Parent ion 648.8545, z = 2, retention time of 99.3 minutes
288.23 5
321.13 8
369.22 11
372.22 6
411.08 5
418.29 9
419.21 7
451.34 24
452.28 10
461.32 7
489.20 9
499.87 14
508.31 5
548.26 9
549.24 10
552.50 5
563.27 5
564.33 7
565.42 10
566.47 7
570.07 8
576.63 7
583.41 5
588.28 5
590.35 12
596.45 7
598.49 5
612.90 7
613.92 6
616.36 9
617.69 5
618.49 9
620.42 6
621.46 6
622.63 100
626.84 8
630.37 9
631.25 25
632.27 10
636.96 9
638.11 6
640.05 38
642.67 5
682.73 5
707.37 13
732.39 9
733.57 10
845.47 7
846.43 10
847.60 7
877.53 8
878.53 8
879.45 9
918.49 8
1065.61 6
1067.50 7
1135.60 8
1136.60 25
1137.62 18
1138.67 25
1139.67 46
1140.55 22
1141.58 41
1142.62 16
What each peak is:
ion	m/z
b2	461.32
b3	590.35
parent-H2O²⁺	640.05
y6	707.37
b6	918.49
b7	1065.61
Peptide call: [+304.2071]-GVEWAAFGR
Probability: 90%
Chemical formula: C54[13C]7H90N14[15N]2O15
Theoretical neutral mass: 1295.6947 Da
Precursor mass error: -0.2 ppm
Matched intensity: 11%
Backbone bonds with an ion: 4 of 8
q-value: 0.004
From protein: Elongator complex protein 2 (ELP2, Q6IA86)
Residues: 212-220
Residues the ladder does not order: G1-V2, W4-A6, G8-R9

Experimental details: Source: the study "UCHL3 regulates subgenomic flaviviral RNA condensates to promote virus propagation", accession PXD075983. This one is from Homo sapiens. Recorded for this sample: strain: HEK293; material: streptavidin pulldown of cell lysate; extract: biotinylated proteins (BASU proximity labelling, streptavidin enrichment); mixed conditions: ZIKV sfRNA-BoxB or control RNA motif, Zika virus or mock infection. Proteins were cut into peptides with trypsin. Setup: Q Exactive HF, CID. Fragment masses are of low resolution, good to about 0.5 m/z.